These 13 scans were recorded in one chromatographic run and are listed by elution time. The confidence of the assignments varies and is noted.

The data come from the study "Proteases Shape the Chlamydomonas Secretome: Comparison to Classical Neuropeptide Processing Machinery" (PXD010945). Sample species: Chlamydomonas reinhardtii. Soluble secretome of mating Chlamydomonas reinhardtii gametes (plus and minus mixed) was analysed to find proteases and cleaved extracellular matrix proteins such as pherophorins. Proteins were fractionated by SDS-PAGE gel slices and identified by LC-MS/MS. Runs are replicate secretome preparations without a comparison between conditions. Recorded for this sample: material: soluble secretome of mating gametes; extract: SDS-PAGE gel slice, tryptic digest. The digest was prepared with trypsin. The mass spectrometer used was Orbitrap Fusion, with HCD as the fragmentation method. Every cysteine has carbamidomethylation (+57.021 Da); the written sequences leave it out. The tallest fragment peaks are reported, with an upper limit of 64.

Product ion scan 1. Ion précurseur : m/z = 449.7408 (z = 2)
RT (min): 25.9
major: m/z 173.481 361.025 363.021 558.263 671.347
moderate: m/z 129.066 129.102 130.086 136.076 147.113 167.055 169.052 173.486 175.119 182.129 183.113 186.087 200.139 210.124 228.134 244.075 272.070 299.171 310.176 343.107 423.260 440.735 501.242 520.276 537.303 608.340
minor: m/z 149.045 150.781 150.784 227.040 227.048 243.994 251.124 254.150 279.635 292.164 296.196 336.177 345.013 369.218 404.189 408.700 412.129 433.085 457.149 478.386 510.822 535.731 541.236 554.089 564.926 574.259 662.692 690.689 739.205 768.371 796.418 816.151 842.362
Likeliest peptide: QVIGPNDR
Match confidence: near certain
Close rivals: nothing close
Modifications: none
Fragment assignments:
y1	175.119
y3	404.189
y4	501.242
y4++	251.124
y5	558.263
y5++	279.635
y6	671.347
y6++	336.177
b2	228.134
y5-NH3	541.236
b2-H2O	210.124
a2	200.139
precursor-H2O++	440.735
Another precursor seems to contribute: ECANIYK, 2+, precursor 449.21. Ions: y1 147.113, y2 310.176, y3 423.260, y4 537.303, y5 608.340, y6 768.371

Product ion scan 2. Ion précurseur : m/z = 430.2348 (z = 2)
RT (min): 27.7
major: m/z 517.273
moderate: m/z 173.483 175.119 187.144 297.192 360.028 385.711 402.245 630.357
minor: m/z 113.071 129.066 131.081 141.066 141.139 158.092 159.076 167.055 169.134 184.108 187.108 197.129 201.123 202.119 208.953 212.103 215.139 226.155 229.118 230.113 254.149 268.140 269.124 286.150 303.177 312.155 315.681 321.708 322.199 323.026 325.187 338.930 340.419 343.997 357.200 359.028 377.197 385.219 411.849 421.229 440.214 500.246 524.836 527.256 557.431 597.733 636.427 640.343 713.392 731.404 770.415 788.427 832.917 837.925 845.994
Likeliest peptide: AGTIDVQR
Match confidence: near certain
Close rivals: nothing close
Modifications: none
Fragment assignments:
y1	175.119
y2	303.177
y3	402.245
y4	517.273
y5	630.357
y5++	315.681
y6	731.404
y7	788.427
b2	129.066
b3	230.113
y1-NH3	158.092
y2-NH3	286.150
y3-NH3	385.219
y4-NH3	500.246
y6-H2O	713.392
y6-H2O++	357.200
y7-H2O	770.415
y7-H2O++	385.711
b3-H2O	212.103
b4-H2O	325.187
b5-H2O	440.214
a3	202.119
precursor-H2O++	421.229
GT-CO internal	131.081
GT-H2O internal	141.066
GT internal	159.076
TI-CO internal	187.144
TI-H2O internal	197.129
ID-CO internal	201.123
TI internal	215.139
ID internal	229.118

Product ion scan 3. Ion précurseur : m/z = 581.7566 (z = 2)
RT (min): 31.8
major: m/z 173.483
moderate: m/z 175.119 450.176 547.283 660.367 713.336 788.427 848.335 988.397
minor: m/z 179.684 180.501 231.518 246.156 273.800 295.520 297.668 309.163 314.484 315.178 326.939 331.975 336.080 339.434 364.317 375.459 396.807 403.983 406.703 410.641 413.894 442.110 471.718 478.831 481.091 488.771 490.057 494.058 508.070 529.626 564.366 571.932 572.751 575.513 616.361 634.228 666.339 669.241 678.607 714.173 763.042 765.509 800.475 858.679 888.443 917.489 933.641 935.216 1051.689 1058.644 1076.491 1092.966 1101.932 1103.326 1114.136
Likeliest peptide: ASRPWDCDR
Match confidence: very likely
Close rivals: nothing close
Modifications: only the fixed ones
Fragment assignments:
y1	175.119
y3	450.176
y6	848.335
b3	315.178
b6	713.336
b8	988.397
precursor-H2O++	572.751

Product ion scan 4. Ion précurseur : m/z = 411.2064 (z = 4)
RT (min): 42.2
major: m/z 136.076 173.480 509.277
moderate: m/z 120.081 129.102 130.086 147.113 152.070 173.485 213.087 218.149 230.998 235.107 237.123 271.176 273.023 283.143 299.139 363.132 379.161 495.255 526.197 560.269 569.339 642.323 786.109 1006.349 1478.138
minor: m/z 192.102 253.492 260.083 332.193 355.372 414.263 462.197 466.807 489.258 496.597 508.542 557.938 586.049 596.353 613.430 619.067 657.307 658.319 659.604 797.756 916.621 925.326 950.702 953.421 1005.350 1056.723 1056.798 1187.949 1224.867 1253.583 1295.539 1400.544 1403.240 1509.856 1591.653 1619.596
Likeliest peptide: YTGGM[Oxidation]VPDVHHTIAK
Match confidence: very likely
Close rivals: nothing close
Modifications: oxidation on M5
Fragment assignments:
y1	147.113
y2	218.149
y5	569.339
y9++	509.277
b4	379.161
b5	526.197
y1-H2O	129.102
y1-NH3	130.086
b5-CH4SO	462.197
b7-CH4SO	658.319
a2	237.123
TGGM[Oxidation] internal	363.132
HHTI internal	489.258
immonium Y	136.076

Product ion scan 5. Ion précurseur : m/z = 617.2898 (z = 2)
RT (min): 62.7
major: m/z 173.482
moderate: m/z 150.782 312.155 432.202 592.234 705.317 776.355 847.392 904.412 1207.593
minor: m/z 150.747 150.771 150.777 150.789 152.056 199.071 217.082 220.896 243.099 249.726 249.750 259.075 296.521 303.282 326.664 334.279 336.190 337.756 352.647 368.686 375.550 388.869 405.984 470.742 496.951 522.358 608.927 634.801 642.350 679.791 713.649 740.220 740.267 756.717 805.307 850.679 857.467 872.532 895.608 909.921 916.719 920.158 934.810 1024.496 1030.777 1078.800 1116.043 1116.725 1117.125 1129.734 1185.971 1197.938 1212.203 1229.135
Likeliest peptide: DTLGAALCPCR
Match confidence: near certain
Close rivals: nothing close
Modifications: only the fixed ones
Fragment assignments:
y3	432.202
y4	592.234
y5	705.317
y6	776.355
y7	847.392
y8	904.412
b2	217.082
b7	642.350
b2-H2O	199.071
b3-H2O	312.155

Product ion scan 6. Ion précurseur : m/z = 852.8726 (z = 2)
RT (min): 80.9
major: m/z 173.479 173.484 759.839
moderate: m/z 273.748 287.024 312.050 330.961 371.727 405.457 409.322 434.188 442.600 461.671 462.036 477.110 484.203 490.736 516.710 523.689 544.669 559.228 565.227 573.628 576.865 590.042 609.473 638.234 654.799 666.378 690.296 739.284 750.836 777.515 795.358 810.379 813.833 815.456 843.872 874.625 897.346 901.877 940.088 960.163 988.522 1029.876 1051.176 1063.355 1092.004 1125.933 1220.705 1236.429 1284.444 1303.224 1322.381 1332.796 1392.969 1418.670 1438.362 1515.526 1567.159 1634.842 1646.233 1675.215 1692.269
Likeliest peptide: DAPGCHEFLLMDDGK
Match confidence: very likely
Close rivals: nothing close
Modifications: only the fixed ones
Fragment assignments:
y4	434.188
y5	565.227
y13++	759.839
y14++	795.358
b6	638.234
y13-H2O++	750.836
precursor-H2O++	843.872

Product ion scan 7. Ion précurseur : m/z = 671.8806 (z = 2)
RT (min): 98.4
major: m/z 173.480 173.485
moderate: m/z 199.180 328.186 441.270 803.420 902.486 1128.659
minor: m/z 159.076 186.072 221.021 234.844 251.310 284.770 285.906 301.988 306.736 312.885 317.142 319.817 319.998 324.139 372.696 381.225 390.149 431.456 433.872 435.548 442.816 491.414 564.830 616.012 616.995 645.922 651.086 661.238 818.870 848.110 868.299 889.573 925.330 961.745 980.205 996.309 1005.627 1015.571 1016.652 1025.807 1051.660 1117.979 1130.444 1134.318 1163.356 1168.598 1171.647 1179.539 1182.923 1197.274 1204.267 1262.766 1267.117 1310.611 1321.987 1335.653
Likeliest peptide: VDLLVCNAGILR
Match confidence: very likely
Close rivals: nothing close
Modifications: only the fixed ones
Fragment assignments:
y7	803.420
y8	902.486
y9	1015.571
y10	1128.659
y10++	564.830
b3	328.186
b4	441.270

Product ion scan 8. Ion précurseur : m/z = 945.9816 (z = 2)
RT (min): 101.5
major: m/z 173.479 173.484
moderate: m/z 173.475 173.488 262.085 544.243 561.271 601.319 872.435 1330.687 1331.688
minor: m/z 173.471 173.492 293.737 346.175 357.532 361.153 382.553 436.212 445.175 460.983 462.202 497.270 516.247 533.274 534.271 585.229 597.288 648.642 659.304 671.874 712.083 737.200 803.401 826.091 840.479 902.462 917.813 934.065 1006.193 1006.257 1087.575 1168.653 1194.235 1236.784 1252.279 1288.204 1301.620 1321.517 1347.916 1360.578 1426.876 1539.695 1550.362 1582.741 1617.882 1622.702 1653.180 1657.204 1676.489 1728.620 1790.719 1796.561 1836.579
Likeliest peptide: SLM[Oxidation]NVPFTIPSSPDLEK
Match confidence: very likely
Close rivals: nothing close
Modifications: oxidation on M3
Fragment assignments:
y5	601.319
y8	872.435
y12	1330.687
y16++	902.462
b4	462.202
b5	561.271
b4-NH3	445.175
b5-CH4SO	497.270
b5-NH3	544.243
a5	533.274
PFT internal	346.175
M[Oxidation]NV internal	361.153
PSSPDL internal	597.288
y12 M+1	1331.688

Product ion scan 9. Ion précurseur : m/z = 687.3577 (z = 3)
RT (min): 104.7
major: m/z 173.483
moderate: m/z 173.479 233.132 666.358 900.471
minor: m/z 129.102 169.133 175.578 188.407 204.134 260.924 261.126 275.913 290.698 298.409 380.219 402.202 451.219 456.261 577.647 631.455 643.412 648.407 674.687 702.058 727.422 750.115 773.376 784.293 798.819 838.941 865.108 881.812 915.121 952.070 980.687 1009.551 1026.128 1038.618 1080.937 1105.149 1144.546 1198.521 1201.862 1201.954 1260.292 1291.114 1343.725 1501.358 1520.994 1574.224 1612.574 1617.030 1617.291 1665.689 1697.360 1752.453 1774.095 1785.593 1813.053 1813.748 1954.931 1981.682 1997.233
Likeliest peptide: M[Oxidation]LACDWEGVKPDILVLGK
Match confidence: toss-up
Close rivals: nothing close
Fragment assignments:
y2	204.134
y13++	727.422
y16++	900.471
b2	261.126
y1-H2O	129.102
a2	233.132

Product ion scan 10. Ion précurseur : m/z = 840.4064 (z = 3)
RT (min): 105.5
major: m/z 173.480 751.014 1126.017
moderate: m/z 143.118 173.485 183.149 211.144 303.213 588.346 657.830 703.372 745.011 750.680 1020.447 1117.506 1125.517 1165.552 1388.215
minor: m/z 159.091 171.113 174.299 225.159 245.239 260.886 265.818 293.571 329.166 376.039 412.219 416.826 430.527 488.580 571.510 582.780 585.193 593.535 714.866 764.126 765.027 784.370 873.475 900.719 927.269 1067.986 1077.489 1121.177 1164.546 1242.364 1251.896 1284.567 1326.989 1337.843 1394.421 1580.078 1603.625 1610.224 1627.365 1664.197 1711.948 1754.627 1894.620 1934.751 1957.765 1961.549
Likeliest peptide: GLVPLSNTNGESWCMGLDGLDKR
Match confidence: very likely
Close rivals: nothing close
Modifications: only the fixed ones
Fragment assignments:
y2	303.213
y5	588.346
y6	703.372
y8	873.475
y10	1164.546
y10++	582.780
y18++	1020.447
y20++	1125.517
y20+++	750.680
b2	171.113
y19-H2O++	1067.986
a2	143.118
immonium W	159.091
y20+++ M+1	751.014
y20++ M+1	1126.017
y10 M+1	1165.552

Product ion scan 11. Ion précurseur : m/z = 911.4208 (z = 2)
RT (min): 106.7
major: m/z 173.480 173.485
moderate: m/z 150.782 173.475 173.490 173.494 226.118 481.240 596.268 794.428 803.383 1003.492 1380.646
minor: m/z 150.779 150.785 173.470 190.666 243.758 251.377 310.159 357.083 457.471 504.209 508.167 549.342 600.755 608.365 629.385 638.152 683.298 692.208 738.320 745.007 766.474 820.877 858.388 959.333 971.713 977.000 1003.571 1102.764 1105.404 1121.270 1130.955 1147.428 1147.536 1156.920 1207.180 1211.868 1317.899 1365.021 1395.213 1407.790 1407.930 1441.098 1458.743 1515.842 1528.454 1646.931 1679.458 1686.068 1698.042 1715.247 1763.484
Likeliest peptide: SEPQYDVFFIDYGNK
Match confidence: very likely
Close rivals: nothing close
Modifications: none
Fragment assignments:
y4	481.240
y5	596.268
y8	1003.492
y11	1380.646
y13++	803.383

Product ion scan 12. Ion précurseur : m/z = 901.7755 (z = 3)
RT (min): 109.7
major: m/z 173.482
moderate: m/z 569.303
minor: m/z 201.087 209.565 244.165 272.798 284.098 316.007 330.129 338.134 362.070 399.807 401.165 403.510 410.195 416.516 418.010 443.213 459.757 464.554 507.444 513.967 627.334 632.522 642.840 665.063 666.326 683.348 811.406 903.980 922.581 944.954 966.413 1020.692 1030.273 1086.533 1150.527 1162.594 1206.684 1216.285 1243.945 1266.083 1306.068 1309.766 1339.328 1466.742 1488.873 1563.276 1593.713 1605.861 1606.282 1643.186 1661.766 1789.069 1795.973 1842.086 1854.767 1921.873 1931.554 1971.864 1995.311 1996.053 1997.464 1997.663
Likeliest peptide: AEEILASTPDAFMLQQFQNPNNPK
Match confidence: very likely
Close rivals: nothing close
Modifications: none
Fragment assignments:
y2	244.165
y5	569.303
y6	683.348
y7	811.406
y9	1086.533
y16++	944.954
b2	201.087
b3	330.129
b4	443.213
b6	627.334
y6-NH3	666.326

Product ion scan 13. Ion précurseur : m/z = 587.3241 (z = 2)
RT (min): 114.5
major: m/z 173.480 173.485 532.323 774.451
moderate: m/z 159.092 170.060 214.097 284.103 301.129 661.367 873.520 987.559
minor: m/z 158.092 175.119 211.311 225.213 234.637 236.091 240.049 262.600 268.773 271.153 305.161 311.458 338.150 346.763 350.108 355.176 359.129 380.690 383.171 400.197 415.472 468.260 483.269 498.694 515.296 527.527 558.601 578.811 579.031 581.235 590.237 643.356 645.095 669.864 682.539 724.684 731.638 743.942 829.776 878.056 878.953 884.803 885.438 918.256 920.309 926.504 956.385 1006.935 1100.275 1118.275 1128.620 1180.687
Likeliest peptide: WNVLEPLFR
Match confidence: near certain
Close rivals: nothing close
Modifications: none
Fragment assignments:
y1	175.119
y4	532.323
y5	661.367
y6	774.451
y7	873.520
y8	987.559
b2	301.129
b3	400.197
y1-NH3	158.092
y2-NH3	305.161
y4-NH3	515.296
y5-H2O	643.356
b2-NH3	284.103
b3-NH3	383.171
precursor-NH3++	578.811
immonium W	159.092